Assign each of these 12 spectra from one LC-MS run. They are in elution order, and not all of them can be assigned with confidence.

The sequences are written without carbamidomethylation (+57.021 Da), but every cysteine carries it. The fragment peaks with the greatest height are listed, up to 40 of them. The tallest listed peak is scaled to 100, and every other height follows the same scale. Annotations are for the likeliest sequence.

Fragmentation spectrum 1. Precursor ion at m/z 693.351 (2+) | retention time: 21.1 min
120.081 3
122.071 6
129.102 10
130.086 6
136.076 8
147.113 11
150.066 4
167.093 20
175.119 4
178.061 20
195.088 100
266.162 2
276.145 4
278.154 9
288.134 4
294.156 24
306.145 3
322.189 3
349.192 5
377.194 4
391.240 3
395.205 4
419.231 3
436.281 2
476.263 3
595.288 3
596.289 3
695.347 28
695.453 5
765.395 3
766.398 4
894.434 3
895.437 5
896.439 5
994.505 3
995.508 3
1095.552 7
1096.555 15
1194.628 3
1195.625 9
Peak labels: [(129.102, "y1-H2O"), (130.086, "y1-NH3"), (147.113, "y1"), (167.093, "a2"), (195.088, "b2"), (266.162, "a3"), (276.145, "b3-H2O"), (278.154, "y2"), (294.156, "b3"), (349.192, "y3"), (377.194, "b4-H2O"), (395.205, "b4"), (476.263, "b5-H2O")]
Peptide: GHVTVEGINEAMK at M+1 (65%); else GHVTVDEINAAMK at M+1 (30%)
More than one sequence is compatible with the scan.
Precursor neutral mass: 1384.687 Da (M+1 peak)

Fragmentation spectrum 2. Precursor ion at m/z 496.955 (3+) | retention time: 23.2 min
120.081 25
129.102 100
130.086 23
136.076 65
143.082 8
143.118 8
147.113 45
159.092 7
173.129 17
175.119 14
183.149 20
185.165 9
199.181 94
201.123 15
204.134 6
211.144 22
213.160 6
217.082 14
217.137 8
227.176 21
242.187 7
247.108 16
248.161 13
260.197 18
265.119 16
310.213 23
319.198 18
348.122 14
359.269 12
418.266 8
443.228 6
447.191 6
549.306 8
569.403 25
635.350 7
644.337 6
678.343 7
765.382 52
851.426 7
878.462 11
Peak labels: [(129.102, "y1-H2O"), (130.086, "y1-NH3"), (136.076, "immonium Y"), (147.113, "y1"), (242.187, "y2-H2O"), (260.197, "y2"), (265.119, "a2"), (310.213, "int(PIV)"), (359.269, "y3"), (443.228, "int(KQEG)"), (569.403, "y5"), (644.337, "b5-H2O")]
Peptide: EYIKQEGAPIVIK at M+1 (90%)
Calculated mass: 1486.8395 Da
Precursor neutral mass: 1487.843 Da (M+1 peak)

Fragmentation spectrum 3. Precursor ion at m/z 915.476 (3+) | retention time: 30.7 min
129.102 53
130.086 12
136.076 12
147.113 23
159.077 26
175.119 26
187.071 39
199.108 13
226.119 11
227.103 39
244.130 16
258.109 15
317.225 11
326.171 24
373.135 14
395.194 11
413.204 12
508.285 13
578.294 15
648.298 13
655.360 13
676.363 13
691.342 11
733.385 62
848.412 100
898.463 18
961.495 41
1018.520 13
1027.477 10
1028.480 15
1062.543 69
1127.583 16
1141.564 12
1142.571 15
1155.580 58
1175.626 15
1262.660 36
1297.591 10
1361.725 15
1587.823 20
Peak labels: [(129.102, "y1-H2O"), (130.086, "y1-NH3"), (147.113, "y1"), (159.077, "a2"), (187.071, "b2"), (199.108, "int(PE-CO)"), (227.103, "int(PE)"), (244.130, "int(DK)"), (258.109, "b3"), (326.171, "int(PEV)"), (373.135, "b4"), (413.204, "int(PEVS)"), (508.285, "int(KELH)"), (578.294, "b10(2+)"), (648.298, "b6"), (676.363, "y8"), (691.342, "b12(2+)"), (733.385, "y9"), (848.412, "y10"), (961.495, "y11"), (1018.520, "b9"), (1062.543, "y12"), (1127.583, "a10"), (1155.580, "b10"), (1175.626, "y13"), (1262.660, "y14"), (1361.725, "y15"), (1587.823, "y17")]
Peptide: DAADKFKELHPEVSITLN[Deamidated]GGGSGTGLK at M+2 (90%)
Calculated mass: 2741.3872 Da
Precursor neutral mass: 2743.406 Da (M+2 peak)

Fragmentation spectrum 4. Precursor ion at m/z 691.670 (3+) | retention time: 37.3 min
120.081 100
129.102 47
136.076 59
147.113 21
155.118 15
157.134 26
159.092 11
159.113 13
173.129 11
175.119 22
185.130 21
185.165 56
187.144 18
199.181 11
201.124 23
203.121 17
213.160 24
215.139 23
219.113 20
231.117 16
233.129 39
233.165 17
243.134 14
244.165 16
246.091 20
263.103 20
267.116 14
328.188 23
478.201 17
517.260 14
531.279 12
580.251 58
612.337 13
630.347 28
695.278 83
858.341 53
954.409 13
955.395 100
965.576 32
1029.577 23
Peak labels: [(120.081, "immonium F"), (136.076, "immonium Y"), (175.119, "y1"), (185.165, "int(VI-CO)"), (187.144, "a2"), (213.160, "int(VI)"), (215.139, "b2"), (263.103, "int(FD)"), (478.201, "y8(2+)"), (531.279, "b5"), (580.251, "y5"), (612.337, "b6-H2O"), (630.347, "b6"), (695.278, "y6"), (858.341, "y7"), (955.395, "y8")]
Peptide: ITSTQVIFDIPYN[Deamidated]SCGTR (90%)
Calculated mass: 2071.9885 Da
Precursor neutral mass: 2071.988 Da

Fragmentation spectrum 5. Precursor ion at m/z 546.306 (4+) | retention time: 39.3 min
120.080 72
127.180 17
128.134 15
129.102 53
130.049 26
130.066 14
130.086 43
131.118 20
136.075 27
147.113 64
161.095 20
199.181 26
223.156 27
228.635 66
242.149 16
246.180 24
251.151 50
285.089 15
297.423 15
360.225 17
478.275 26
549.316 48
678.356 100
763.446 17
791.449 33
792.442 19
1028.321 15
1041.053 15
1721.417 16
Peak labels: [(129.102, "y1-H2O"), (130.086, "y1-NH3"), (147.113, "y1"), (223.156, "a2"), (242.149, "int(IQ)"), (246.180, "y2"), (251.151, "b2"), (360.225, "y3"), (478.275, "b5"), (549.316, "b6"), (678.356, "b7"), (763.446, "a8"), (791.449, "b8")]
Peptide: HLGLGAEIIQGTMHHILNVK at M+1 (90%)
Calculated mass: 2180.1888 Da
Precursor neutral mass: 2181.195 Da (M+1 peak)

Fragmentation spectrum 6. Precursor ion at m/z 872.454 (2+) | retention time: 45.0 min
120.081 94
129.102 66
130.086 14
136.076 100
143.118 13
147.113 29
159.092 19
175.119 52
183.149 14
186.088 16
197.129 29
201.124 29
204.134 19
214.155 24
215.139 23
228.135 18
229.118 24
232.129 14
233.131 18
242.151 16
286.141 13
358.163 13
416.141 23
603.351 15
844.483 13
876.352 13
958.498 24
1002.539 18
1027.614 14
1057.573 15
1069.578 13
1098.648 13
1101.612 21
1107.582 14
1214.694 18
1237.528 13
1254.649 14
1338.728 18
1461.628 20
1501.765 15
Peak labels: [(129.102, "y1-H2O"), (130.086, "y1-NH3"), (147.113, "y1"), (159.092, "immonium W"), (186.088, "b2"), (416.141, "b4"), (603.351, "y5"), (1002.539, "y8"), (1101.612, "y9"), (1214.694, "y10")]
Peptide: ANDDIIVNWVNQTLK at M+1 (99%)
Calculated mass: 1741.8999 Da
Precursor neutral mass: 1742.893 Da (M+1 peak)

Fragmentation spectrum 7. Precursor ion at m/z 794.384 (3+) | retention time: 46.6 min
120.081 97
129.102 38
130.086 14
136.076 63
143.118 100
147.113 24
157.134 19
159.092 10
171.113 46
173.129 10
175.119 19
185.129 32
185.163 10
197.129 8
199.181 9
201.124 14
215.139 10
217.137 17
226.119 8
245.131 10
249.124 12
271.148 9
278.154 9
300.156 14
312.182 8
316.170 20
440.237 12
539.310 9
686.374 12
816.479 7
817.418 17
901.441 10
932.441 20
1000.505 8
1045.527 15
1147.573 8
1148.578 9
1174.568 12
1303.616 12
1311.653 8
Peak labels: [(120.081, "immonium F"), (157.134, "a2"), (175.119, "y1"), (185.129, "b2"), (312.182, "y2"), (316.170, "b3"), (440.237, "y3"), (539.310, "y4"), (686.374, "y5"), (817.418, "y6"), (932.441, "y7"), (1045.527, "y8"), (1174.568, "y9"), (1303.616, "y10")]
Peptide: IAMLLDEGSFEELDMFVQHR at M+1 (99%)
Calculated mass: 2379.1239 Da
Precursor neutral mass: 2380.130 Da (M+1 peak)

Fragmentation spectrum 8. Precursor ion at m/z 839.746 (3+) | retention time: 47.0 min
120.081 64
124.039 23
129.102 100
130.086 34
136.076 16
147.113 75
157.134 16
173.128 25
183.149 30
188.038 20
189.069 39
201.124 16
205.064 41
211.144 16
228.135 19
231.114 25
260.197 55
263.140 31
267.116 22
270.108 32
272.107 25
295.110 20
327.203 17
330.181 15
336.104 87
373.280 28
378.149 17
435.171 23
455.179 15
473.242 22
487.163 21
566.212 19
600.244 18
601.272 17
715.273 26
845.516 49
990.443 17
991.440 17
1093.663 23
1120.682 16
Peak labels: [(120.081, "immonium F"), (129.102, "y1-H2O"), (130.086, "y1-NH3"), (147.113, "y1"), (205.064, "b2"), (260.197, "y2"), (270.108, "int(PGD)"), (272.107, "b3-CH4SO"), (336.104, "b3"), (373.280, "y3"), (473.242, "int(PVFD[Methyl])"), (487.163, "int(PGDGC)"), (566.212, "b5-H2O"), (600.244, "int(PGDGCI)"), (845.516, "y7"), (1120.682, "y9")]
Peptide: M[Oxidation]GMFTVPGDGCIDFKPVFD[Methyl]ILK (40%)
Precursor neutral mass: 2516.216 Da

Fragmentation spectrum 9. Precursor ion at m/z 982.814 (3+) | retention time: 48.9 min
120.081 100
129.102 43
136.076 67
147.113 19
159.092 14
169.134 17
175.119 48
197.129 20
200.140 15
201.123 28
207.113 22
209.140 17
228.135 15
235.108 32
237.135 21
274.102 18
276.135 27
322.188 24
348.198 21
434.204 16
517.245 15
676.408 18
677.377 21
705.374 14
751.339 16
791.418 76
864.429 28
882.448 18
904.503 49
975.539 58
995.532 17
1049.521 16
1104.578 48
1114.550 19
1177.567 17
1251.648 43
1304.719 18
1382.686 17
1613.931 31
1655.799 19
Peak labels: [(120.081, "immonium F"), (136.076, "immonium Y"), (175.119, "y1"), (200.140, "int(IN-CO)"), (201.123, "int(IS)"), (207.113, "a2"), (228.135, "int(IN)"), (235.108, "b2"), (274.102, "int(SGE)"), (322.188, "y2"), (677.377, "y5"), (751.339, "b7"), (791.418, "y6"), (864.429, "b8"), (904.503, "y7"), (975.539, "y8"), (1049.521, "b10"), (1104.578, "y9"), (1177.567, "b11"), (1251.648, "y10"), (1382.686, "y11"), (1655.799, "y14")]
Peptide: AYLAGM[Oxidation]QIGQQISGEMFEAINNQLFR at M+1 (99%)
Calculated mass: 2944.4211 Da
Precursor neutral mass: 2945.420 Da (M+1 peak)

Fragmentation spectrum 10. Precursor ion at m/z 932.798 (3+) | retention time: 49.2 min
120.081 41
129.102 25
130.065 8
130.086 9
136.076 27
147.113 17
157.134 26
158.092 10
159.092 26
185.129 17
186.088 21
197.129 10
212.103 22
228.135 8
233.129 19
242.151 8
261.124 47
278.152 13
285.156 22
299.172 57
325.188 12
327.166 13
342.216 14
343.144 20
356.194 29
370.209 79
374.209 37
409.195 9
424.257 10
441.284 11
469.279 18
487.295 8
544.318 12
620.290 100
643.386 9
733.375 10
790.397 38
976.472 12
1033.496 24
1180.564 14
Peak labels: [(120.081, "immonium F"), (129.102, "y1-H2O"), (130.086, "y1-NH3"), (136.076, "immonium Y"), (147.113, "y1"), (157.134, "a2"), (158.092, "int(NA-CO)"), (159.092, "immonium W"), (185.129, "b2"), (186.088, "int(NA)"), (197.129, "int(VP)"), (212.103, "int(PN)"), (228.135, "int(IN)"), (261.124, "y2-NH3"), (278.152, "y2"), (285.156, "int(NAV)"), (299.172, "b3"), (325.188, "int(LPN)"), (342.216, "a4"), (343.144, "int(PNM)"), (370.209, "b4"), (374.209, "int(PYI)"), (409.195, "y3"), (441.284, "a5"), (469.279, "b5"), (487.295, "int(PYII)"), (544.318, "int(PYIIG)"), (620.290, "y5"), (643.386, "int(PYIIGV)"), (733.375, "y6"), (790.397, "y7"), (976.472, "y8"), (1033.496, "y9"), (1180.564, "y10")]
Peptide: AINAVPYIIGVTNCEFGWGLPNMMK at M+1 (98%)
Calculated mass: 2794.3645 Da
Protein: Carboxylic ester hydrolase (CES1L2, A0A8V0YE47)
Species: Gallus gallus
Precursor neutral mass: 2795.372 Da (M+1 peak)

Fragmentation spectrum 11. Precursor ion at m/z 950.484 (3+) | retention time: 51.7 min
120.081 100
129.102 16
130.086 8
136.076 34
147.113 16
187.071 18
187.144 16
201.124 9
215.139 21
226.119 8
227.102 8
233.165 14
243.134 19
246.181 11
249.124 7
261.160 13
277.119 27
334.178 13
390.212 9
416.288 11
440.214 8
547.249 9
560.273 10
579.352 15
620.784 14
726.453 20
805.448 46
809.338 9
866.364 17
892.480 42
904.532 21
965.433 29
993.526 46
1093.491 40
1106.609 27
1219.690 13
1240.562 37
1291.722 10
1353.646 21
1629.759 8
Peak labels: [(120.081, "immonium F"), (129.102, "y1-H2O"), (130.086, "y1-NH3"), (136.076, "immonium Y"), (147.113, "y1"), (187.071, "int(DA)"), (187.144, "int(LT-CO)"), (201.124, "a2"), (215.139, "int(LT)"), (227.102, "int(PE)"), (233.165, "int(FI-CO)"), (243.134, "int(EI)"), (246.181, "y2"), (249.124, "int(FE-CO)"), (261.160, "int(FI)"), (277.119, "int(FE)"), (334.178, "int(YGI)"), (416.288, "y4"), (547.249, "b10(2+)"), (560.273, "int(PEYGI)"), (579.352, "y5"), (620.784, "b11(2+)"), (805.448, "y7"), (809.338, "b7"), (866.364, "b8"), (892.480, "y8"), (965.433, "b9"), (993.526, "y9"), (1093.491, "b10"), (1106.609, "y10"), (1219.690, "y11"), (1240.562, "b11"), (1353.646, "b12"), (1629.759, "b14")]
Peptide: DIQEHDAGVQFIFEILTSPEYGIVK at M+1 (99%)
Calculated mass: 2847.4331 Da
Precursor neutral mass: 2848.430 Da (M+1 peak)

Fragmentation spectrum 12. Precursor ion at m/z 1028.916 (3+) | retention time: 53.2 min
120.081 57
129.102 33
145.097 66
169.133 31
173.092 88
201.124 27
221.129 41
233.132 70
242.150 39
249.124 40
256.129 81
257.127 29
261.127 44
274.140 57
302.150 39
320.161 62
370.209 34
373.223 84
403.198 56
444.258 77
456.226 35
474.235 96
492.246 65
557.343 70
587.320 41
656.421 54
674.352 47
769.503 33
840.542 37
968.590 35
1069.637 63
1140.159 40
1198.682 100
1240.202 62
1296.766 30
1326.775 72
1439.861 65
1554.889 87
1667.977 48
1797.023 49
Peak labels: [(120.081, "immonium F"), (145.097, "a2"), (173.092, "b2"), (201.124, "int(IS)"), (221.129, "int(TF-CO)"), (242.150, "int(LQ)"), (249.124, "int(TF)"), (256.129, "b3-H2O"), (257.127, "int(QQ)"), (274.140, "b3"), (302.150, "int(ATF-H2O)"), (320.161, "int(ATF)"), (370.209, "int(LQQ)"), (373.223, "y3"), (403.198, "b4-H2O"), (444.258, "y4"), (474.235, "b5-H2O"), (492.246, "b5"), (557.343, "y5"), (587.320, "b6-H2O"), (656.421, "y6"), (674.352, "b7-H2O"), (769.503, "y7"), (840.542, "y8"), (968.590, "y9"), (1069.637, "y10"), (1140.159, "y20(2+)"), (1198.682, "y11"), (1240.202, "y22(2+)"), (1296.766, "y23(2+)"), (1326.775, "y12"), (1439.861, "y13"), (1554.889, "y14"), (1667.977, "y15"), (1797.023, "y16")]
Peptide: TATFAISILQQLEIDLKETQALVLAPTR at M+1 (50%); else TATFAISLLQQLEIDLKETQALVLAPTR at M+1 (50%)
Mass alone cannot separate the I and L versions.
Precursor neutral mass: 3083.726 Da (M+1 peak)

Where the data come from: Proteins were digested with trypsin. Instrument used: Q Exactive HF. Fragmentation used: HCD.